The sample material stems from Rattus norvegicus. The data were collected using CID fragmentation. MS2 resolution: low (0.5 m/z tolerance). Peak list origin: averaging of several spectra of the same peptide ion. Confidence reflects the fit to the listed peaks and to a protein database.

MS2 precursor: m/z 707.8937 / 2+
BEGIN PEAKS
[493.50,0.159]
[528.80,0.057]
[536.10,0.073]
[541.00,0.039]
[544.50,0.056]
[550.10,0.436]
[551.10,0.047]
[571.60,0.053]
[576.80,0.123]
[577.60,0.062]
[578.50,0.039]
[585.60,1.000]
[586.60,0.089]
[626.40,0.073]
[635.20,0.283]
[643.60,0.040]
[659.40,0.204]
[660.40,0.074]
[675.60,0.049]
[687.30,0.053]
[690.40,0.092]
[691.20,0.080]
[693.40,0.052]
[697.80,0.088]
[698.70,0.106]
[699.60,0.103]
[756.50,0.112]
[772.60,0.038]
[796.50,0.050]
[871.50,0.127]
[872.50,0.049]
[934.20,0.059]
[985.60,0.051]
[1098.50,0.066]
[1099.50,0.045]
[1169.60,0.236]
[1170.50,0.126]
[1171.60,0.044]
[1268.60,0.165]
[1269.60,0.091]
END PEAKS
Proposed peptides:
#1 SHRYDLVNLAVK [99%]
Modifications: none
Elemental formula: C63H103N19O18
Theoretical neutral mass: 1413.7728 Da
Bond coverage: 6 of 11
From protein: Metalloreductase STEAP3 (Steap3, Q5RKL5)
Protein positions: 328-339
Residues the ladder does not order: S1-D5, V7-N8
Marked peaks: 643.60: y6, 756.50: y7, 659.40: b5, 985.60: b8, 493.50: b8++, 1098.50: b9, 550.10: b9++, 1169.60: b10, 585.60: b10++, 1268.60: b11, 626.40: y6-NH3, 871.50: y8 or b7, 698.70: precursor-H2O++, 660.40: b5 iso1, 1099.50: b9 iso1, 1170.50: b10 iso1, 1269.60: b11 iso1